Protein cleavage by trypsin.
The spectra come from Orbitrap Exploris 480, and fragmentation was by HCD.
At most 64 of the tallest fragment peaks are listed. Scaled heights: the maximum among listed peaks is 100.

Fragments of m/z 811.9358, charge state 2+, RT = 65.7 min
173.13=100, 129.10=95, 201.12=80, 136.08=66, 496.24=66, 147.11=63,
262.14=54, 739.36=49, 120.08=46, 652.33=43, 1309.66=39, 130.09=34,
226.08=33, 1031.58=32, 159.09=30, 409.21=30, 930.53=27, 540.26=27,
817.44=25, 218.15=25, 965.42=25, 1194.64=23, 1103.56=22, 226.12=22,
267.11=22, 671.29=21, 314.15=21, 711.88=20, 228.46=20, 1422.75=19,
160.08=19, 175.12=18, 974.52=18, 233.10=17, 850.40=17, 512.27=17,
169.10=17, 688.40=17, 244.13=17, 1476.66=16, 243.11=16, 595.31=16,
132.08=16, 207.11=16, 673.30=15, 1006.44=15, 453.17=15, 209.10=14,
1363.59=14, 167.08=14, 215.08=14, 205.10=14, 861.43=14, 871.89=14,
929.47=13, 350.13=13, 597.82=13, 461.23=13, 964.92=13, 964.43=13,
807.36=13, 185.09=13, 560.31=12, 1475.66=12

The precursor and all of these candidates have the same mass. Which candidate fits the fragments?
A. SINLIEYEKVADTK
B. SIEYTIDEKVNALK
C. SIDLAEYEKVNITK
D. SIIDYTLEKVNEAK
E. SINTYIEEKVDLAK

D

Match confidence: 99%
Explained peaks: y1-H2O at 129.10, y1-NH3 at 130.09, Y immonium at 136.08, y1 at 147.11, a2 at 173.13, b2 at 201.12, y2 at 218.15, y4 at 461.23, y5 at 560.31, y10++ at 597.82, y6 at 688.40, y12++ at 711.88, y7 at 817.44, y8 at 930.53, y9 at 1031.58, y10 at 1194.64, y11 at 1309.66, y12 at 1422.75
Apparently also in the isolation window: MTVAHMWFDNQIHEADTTENQSGVSFDK (4+, m/z 810.36): b2 at 233.10, y2 at 262.14, y3 at 409.21, y4 at 496.24, b5 at 540.26, y5 at 595.31, y6 at 652.33, y7 at 739.36